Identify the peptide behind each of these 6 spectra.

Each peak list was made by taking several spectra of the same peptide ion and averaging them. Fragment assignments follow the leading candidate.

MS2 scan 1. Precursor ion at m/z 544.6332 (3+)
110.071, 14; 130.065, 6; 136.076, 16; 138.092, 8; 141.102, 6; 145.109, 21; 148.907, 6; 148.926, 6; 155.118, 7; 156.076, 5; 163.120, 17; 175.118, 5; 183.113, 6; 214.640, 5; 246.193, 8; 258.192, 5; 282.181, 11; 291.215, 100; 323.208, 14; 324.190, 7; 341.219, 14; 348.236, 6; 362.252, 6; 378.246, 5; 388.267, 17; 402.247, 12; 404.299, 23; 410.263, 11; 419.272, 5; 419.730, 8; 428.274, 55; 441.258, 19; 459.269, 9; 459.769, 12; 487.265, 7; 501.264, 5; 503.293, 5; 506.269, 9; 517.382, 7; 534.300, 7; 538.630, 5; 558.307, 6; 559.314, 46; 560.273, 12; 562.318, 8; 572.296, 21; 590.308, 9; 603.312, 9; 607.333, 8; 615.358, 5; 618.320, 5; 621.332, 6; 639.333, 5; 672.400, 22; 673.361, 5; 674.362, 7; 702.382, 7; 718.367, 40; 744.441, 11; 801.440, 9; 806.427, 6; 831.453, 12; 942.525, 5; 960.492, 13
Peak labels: 291.215 = y1 +K[iTRAQ4plex] | 428.274 = y2 +H | 214.640 = y2²⁺ | 559.314 = y3 +M | 672.400 = y4 +I | 801.440 = y5 +E | 258.192 = b1 +[iTRAQ4plex]-I | 459.269 = b3 +NS | 590.308 = b4 +M | 718.367 = b5 +Q | 831.453 = b6 +L | 960.492 = b7 +E | 410.263 = y2-H2O | 441.258 = b3-H2O | 572.296 = b4-H2O | 562.318 = a4 | 538.630 = precursor-H2O³⁺ | 487.265 = LEIM internal | 110.071 = Imm-H | 145.109 = intact tag
Candidate: [iTRAQ4plex]-INSMQLEIMHK[iTRAQ4plex] 0.99
Elemental formula: C65[13C]6H122N18[15N]2O19S2
Intensity explained: 54%

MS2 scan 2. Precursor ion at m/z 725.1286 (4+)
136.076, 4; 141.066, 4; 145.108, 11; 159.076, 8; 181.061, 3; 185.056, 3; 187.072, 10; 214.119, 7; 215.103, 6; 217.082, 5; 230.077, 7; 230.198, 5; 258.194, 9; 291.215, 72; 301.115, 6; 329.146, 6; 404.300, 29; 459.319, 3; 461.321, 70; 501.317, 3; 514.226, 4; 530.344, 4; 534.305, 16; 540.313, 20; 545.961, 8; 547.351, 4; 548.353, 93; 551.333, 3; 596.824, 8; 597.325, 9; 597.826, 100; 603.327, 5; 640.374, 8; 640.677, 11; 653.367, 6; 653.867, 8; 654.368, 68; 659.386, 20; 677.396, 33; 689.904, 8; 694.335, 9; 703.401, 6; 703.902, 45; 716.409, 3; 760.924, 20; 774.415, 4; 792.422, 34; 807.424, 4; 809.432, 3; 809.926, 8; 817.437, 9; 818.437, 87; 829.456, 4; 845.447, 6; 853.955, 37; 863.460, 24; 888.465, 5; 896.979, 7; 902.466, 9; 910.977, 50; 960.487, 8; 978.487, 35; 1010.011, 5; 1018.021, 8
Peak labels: 291.215 = y1 +K[iTRAQ4plex] | 404.300 = y2 +L | 461.321 = y3 +G | 548.353 = y4 +S | 677.396 = y5 +E | 792.422 = y6 +D | 863.460 = y7 +A | 978.487 = y8 +D | 258.194 = b1 +[iTRAQ4plex]-L | 534.305 = b3 +FE | 694.335 = b4 +C[Carbamidomethyl] | 807.424 = b5 +I | 540.313 = b6²⁺ +K[iTRAQ4plex] | 597.826 = b7²⁺ +D | 654.368 = b8²⁺ +L | 703.902 = b9²⁺ +V | 760.924 = b10²⁺ +N | 818.437 = b11²⁺ +D | 853.955 = b12²⁺ +A | 910.977 = b13²⁺ +N | 1018.021 = b15²⁺ +VD | 530.344 = y4-H2O | 659.386 = y5-H2O | 774.415 = y6-H2O | 845.447 = y7-H2O | 809.432 = b11-H2O²⁺ | 809.926 = b11-NH3²⁺ | 902.466 = b13-NH3²⁺ | 230.198 = a1 | 159.076 = DA-CO internal | 187.072 = DA internal | 214.119 = VN internal | 215.103 = VD internal | 217.082 = ES internal | 230.077 = ND internal | 301.115 = NDA internal | 329.146 = VND internal | 501.317 = IK[iTRAQ4plex]D internal | 145.108 = intact tag
Candidate: [iTRAQ4plex]-LFEC[Carbamidomethyl]IK[iTRAQ4plex]DLVNDANVDADESGLK[iTRAQ4plex] 0.99
Elemental formula: C117[13C]9H205N30[15N]3O42S
Intensity explained: 87%

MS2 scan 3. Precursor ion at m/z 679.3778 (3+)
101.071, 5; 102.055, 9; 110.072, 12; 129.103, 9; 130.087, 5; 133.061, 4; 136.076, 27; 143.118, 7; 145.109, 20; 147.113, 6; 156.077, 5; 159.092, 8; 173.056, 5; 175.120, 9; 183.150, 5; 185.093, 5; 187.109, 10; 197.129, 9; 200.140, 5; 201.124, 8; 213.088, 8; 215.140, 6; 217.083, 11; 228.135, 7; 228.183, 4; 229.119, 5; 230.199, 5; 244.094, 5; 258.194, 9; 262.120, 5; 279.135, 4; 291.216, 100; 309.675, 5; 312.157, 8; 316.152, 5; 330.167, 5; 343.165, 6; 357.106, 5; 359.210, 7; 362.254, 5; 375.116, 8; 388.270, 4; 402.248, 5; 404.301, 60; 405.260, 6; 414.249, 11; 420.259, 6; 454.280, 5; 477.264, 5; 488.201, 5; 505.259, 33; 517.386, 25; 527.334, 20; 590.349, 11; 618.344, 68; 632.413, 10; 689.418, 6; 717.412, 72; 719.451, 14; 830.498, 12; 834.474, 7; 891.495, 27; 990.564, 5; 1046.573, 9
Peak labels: 291.216 = y1 +K[iTRAQ4plex] | 404.301 = y2 +I | 517.386 = y3 +I | 632.413 = y4 +D | 719.451 = y5 +S | 834.474 = y6 +D | 891.495 = y7 +G | 990.564 = y8 +V | 258.194 = b1 +[iTRAQ4plex]-I | 505.259 = b3 +SC[Carbamidomethyl] | 618.344 = b4 +L | 717.412 = b5 +V | 830.498 = b6 +I | 1046.573 = b8 +TD | 230.199 = a1 | 477.264 = a3 | 590.349 = a4 | 689.418 = a5 | 173.056 = GD internal | 197.129 = IT-H2O internal | 201.124 = DI-CO internal | 215.140 = IT internal | 217.083 = TD internal | 229.119 = DI internal | 312.157 = ITD-H2O internal | 316.152 = TDV internal | 330.167 = ITD internal | 375.116 = GDSD internal | 145.109 = intact tag
Candidate: [iTRAQ4plex]-ISC[Carbamidomethyl]LVITDVGDSDIIK[iTRAQ4plex] 0.99
Elemental formula: C83[13C]6H154N20[15N]2O29S
Intensity explained: 69%

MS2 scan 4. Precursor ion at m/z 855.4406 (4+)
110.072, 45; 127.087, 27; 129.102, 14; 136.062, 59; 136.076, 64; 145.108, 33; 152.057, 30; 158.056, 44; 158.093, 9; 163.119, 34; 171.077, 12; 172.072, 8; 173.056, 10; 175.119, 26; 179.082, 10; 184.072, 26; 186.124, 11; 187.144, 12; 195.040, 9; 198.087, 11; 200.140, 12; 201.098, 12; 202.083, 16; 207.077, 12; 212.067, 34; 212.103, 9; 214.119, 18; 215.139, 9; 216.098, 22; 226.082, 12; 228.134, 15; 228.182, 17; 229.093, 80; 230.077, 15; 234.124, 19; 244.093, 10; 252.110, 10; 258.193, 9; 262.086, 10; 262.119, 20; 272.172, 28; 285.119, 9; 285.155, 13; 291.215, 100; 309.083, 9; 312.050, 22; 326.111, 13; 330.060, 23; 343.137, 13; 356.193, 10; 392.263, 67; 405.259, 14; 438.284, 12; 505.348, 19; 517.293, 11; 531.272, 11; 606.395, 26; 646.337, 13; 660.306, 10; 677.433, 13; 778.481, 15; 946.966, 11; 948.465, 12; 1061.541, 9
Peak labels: 291.215 = y1 +K[iTRAQ4plex] | 392.263 = y2 +T | 505.348 = y3 +I | 606.395 = y4 +T | 677.433 = y5 +A | 778.481 = y6 +T | 258.193 = b1 +[iTRAQ4plex]-L | 517.293 = b3 +MQ | 646.337 = b4 +E | 948.465 = b7 +STN | 1061.541 = b8 +I | 946.966 = b15²⁺ | 230.077 = GDG internal | 244.093 = AGD internal | 145.108 = intact tag
Candidate: [iTRAQ4plex]-LMQESTNISNDK[iTRAQ4plex]AGDGTSSTALMTATITK[iTRAQ4plex] 0.90
Elemental formula: C133[13C]9H244N37[15N]3O52S2
Intensity explained: 27%

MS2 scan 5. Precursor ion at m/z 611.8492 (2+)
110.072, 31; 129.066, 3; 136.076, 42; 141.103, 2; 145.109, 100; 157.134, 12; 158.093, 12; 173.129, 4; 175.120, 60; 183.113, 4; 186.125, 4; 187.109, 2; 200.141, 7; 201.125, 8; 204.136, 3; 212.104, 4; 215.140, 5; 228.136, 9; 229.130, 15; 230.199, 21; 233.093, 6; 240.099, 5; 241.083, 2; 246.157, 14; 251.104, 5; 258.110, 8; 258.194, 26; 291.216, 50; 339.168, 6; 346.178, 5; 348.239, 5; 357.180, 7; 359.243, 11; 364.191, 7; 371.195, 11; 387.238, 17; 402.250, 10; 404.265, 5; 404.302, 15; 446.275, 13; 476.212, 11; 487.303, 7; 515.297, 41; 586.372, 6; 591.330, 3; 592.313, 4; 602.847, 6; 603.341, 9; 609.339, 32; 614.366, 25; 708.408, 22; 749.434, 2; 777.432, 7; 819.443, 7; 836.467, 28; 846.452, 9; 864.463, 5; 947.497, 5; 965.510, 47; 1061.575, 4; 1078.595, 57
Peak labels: 175.120 = y1 +R | 246.157 = y2 +A | 359.243 = y3 +I | 446.275 = y4 +S | 609.339 = y5 +Y | 708.408 = y6 +V | 836.467 = y7 +Q | 965.510 = y8 +E | 258.194 = b1 +[iTRAQ4plex]-L | 387.238 = b2 +E | 515.297 = b3 +Q | 614.366 = b4 +V | 777.432 = b5 +Y | 864.463 = b6 +S | 158.093 = y1-NH3 | 229.130 = y2-NH3 | 591.330 = y5-H2O | 592.313 = y5-NH3 | 819.443 = y7-NH3 | 947.497 = y8-H2O | 846.452 = b6-H2O | 230.199 = a1 | 487.303 = a3 | 586.372 = a4 | 749.434 = a5 | 602.847 = precursor-H2O²⁺ | 603.341 = precursor-NH3²⁺ | 173.129 = SI-CO internal | 183.113 = SI-H2O internal | 200.141 = QV-CO internal | 201.125 = SI internal | 228.136 = QV internal | 233.093 = YS-H2O internal | 240.099 = EQ-H2O internal | 251.104 = YS internal | 258.110 = EQ internal | 339.168 = EQV-H2O internal | 346.178 = YSI-H2O internal | 357.180 = EQV internal | 364.191 = YSI internal | 136.076 = Imm-Y | 145.109 = intact tag
Candidate: [iTRAQ4plex]-LEQVYSIAR 0.99
Elemental formula: C52[13C]3H91N14[15N]O16
Intensity explained: 74%

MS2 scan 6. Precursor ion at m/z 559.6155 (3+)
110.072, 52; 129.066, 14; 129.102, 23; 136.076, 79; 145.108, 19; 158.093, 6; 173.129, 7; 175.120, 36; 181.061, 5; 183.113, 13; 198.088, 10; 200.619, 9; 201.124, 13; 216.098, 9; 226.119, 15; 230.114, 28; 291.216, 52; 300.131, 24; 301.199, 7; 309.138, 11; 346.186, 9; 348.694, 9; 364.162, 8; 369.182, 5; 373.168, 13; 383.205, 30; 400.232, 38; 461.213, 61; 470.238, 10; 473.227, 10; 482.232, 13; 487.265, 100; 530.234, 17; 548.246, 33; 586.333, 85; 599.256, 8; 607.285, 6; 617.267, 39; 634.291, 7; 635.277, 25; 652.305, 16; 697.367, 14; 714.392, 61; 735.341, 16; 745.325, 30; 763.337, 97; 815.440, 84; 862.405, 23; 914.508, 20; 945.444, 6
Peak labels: 175.120 = y1 +R | 400.232 = y3 +PQ | 200.619 = y3²⁺ | 487.265 = y4 +S | 586.333 = y5 +V | 714.392 = y6 +Q | 815.440 = y7 +T | 914.508 = y8 +V | 346.186 = b3 +[iTRAQ4plex]-GSG | 461.213 = b4 +D | 548.246 = b5 +S | 635.277 = b6 +S | 763.337 = b7 +Q | 862.405 = b8 +V | 158.093 = y1-NH3 | 383.205 = y3-NH3 | 470.238 = y4-NH3 | 697.367 = y6-NH3 | 348.694 = y6-H2O²⁺ | 530.234 = b5-H2O | 617.267 = b6-H2O | 745.325 = b7-H2O | 945.444 = b9-H2O | 607.285 = a6 | 735.341 = a7 | 173.129 = VT-CO internal | 183.113 = VT-H2O internal | 198.088 = SQ-H2O internal | 201.124 = VT internal | 216.098 = SQ internal | 226.119 = PQ internal | 230.114 = TQ internal | 145.108 = intact tag
Candidate: [iTRAQ4plex]-GSGDSSQVTQVSPQR 0.99
Elemental formula: C64[13C]3H113N22[15N]O27
Intensity explained: 74%

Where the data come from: The sample was obtained from Plasmodium falciparum. Fragmentation was carried out by HCD.